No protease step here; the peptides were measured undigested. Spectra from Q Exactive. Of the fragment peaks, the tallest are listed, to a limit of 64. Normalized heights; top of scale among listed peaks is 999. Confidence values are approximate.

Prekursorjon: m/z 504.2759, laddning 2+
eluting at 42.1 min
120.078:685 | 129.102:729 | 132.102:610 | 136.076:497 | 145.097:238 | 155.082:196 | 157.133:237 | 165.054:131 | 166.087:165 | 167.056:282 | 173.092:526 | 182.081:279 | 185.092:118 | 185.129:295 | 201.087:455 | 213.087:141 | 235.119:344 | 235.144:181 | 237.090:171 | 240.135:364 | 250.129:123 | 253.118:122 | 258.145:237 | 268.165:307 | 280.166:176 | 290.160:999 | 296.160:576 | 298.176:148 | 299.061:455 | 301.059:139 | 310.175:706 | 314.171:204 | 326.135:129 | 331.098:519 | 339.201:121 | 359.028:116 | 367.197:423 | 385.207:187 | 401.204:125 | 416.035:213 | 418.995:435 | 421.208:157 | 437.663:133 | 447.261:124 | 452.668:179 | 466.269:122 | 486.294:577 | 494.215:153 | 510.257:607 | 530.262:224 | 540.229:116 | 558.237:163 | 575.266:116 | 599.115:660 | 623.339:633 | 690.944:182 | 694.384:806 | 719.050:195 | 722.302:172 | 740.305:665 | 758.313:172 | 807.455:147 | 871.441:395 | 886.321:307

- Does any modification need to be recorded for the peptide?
  No reportable modification.

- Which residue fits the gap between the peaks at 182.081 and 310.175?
  Gap of 128.094 observed, consistent with residue mass 128.095 for lysine (K).

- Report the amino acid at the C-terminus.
  Y, tyrosine.

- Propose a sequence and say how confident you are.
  {"EAIALAEKY": "99%"}

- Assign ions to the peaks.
  694.384 (y(6)), 310.175 (y(2)), 623.339 (y(5)), 510.257 (y(4)), 296.160 (b(3)-H2O), 173.092 (a(2)), 136.076 (Imm-Y), 201.087 (b(2)), 367.197 (b(4)-H2O), 182.081 (y(1)), 314.171 (b(3)), 385.207 (b(4)), 421.208 (y(3)-H2O), 807.455 (y(7))

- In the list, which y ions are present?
  y1, y2, y4, y5, y6 and y7.

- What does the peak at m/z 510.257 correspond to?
  The peak at m/z 510.257 comes from y(4), that is, the last 4 residues (AEKY), charge 1+.

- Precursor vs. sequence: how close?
  Compared with the calculated m/z (504.2740), the error amounts to +3.7 ppm.

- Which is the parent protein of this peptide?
  Ras-related protein Rab-27A (RAB27A, P51159), residues 147 to 155.